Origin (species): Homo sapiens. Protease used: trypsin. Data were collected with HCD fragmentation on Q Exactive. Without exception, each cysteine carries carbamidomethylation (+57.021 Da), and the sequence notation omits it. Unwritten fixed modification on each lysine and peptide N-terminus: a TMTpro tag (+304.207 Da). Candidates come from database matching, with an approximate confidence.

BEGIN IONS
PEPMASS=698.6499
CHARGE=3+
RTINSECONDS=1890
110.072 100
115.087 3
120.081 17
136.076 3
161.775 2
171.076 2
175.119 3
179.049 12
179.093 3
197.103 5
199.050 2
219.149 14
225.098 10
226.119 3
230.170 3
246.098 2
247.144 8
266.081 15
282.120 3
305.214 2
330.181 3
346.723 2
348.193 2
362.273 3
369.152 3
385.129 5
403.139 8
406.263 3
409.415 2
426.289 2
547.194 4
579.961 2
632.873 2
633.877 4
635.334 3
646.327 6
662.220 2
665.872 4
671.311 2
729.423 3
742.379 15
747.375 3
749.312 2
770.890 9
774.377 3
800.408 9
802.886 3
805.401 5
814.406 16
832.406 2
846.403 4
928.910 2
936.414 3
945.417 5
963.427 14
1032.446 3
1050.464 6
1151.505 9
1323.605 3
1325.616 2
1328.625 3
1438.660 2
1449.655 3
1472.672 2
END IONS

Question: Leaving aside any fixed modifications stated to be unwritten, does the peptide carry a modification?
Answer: Yes (oxidation on M3).

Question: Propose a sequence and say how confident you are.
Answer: TTM(ox)RPQSFYDGSHSC
ID confidence: confident, 98%

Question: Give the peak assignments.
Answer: imm. H = 110.07; imm. F = 120.08; imm. Y = 136.08; y1+ = 179.05; internal SH-CO = 197.10; internal SH = 225.10; internal PQ = 226.12; y2+ = 266.08; internal GSH = 282.12; whole tag = 305.21; internal GSHS = 369.15; y3-H2O+ = 385.13; y3+ = 403.14; b1+ = 406.26; y5+ = 547.19; b8++ = 635.33; y6+ = 662.22; b10++ = 774.38; b11++ = 802.89; b12++ = 846.40

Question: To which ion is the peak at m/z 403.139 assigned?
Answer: That's y3+ at m/z 403.139, in other words the last 3 residues (HSC), charge 1+.

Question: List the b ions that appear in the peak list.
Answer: b1, b8, b10, b11 and b12.